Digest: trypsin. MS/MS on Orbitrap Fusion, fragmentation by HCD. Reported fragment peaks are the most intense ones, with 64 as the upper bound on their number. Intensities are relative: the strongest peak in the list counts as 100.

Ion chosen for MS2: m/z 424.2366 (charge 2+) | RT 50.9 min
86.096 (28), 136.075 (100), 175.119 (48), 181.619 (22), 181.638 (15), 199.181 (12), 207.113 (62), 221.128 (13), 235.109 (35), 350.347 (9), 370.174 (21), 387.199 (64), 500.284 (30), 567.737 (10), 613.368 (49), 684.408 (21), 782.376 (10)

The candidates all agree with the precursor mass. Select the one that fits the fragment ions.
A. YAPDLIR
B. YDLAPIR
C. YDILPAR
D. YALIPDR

YALIPDR, labeled D.

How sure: confident, 99%
Assigned peaks: 86.10 -> L/I immonium, 136.08 -> Y immonium, 175.12 -> y1+, 207.11 -> a2+, 235.11 -> b2+, 370.17 -> y3-NH3+, 387.20 -> y3+, 500.28 -> y4+, 613.37 -> y5+, 684.41 -> y6+